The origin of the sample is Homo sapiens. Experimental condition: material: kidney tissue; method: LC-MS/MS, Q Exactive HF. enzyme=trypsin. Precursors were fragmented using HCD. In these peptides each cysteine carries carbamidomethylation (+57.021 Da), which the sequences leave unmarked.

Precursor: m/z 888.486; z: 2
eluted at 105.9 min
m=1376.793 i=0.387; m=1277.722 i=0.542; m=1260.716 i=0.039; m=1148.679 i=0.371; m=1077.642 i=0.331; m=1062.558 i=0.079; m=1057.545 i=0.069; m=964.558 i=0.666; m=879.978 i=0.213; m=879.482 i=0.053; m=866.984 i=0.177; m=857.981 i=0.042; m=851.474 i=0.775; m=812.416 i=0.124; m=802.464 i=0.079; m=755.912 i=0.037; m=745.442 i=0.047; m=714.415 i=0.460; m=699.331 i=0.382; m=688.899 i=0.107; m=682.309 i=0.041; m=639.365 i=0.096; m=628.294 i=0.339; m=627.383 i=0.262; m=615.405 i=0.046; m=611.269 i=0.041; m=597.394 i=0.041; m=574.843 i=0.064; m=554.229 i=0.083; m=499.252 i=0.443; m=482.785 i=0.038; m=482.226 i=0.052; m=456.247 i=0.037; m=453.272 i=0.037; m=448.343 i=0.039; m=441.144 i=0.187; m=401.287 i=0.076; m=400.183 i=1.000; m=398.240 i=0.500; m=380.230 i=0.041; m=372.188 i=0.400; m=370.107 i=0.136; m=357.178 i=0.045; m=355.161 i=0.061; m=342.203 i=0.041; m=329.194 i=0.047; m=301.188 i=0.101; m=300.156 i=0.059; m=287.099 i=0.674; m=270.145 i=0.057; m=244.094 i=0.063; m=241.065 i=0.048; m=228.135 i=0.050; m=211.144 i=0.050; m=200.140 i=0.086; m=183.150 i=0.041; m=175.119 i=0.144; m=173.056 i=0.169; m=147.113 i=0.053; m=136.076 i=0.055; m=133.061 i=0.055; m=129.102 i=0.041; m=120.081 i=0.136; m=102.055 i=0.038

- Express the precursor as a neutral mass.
  From (m/z − 1.00728) × 2 we get 1774.957 Da.

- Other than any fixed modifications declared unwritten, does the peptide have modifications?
  Yes, the following: carbamylation on the N-terminus.

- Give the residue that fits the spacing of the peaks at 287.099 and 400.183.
  A difference of 113.084 is observed; it matches leucine or isoleucine (L/I), residue mass 113.084.

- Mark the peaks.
  175.119,y1
401.287,y3
627.383,y5
714.415,y6
851.474,y7
964.558,y8
482.785,y8 2+
1077.642,y9
1148.679,y10
574.843,y10 2+
1277.722,y11
639.365,y11 2+
1376.793,y12
688.899,y12 2+
745.442,y13 2+
802.464,y14 2+
173.056,b1
287.099,b2
400.183,b3
499.252,b4
628.294,b5
699.331,b6
812.416,b7
1062.558,b9
482.226,b4-NH3
611.269,b5-NH3
682.309,b6-NH3
372.188,a3
879.482,prec-H2O 2+
879.978,prec-NH3 2+
200.140,int. NI-CO
228.135,int. NI
300.156,int. VEA
342.203,int. IVE
453.272,int. PELI
456.247,int. NIVE
102.055,imm E

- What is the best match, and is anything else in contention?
  (+43.01)-ENIVEAIIHSPELIR
Certainty: very high, 99%

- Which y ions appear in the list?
  y1, y3, y5, y6, y7, y8, y9, y10, y11, y12, y13 and y14.

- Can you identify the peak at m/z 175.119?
  Peak at m/z 175.119, assigned y1: the last residue (R), charge 1+.

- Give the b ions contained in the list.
  b1, b2, b3, b4, b5, b6, b7 and b9.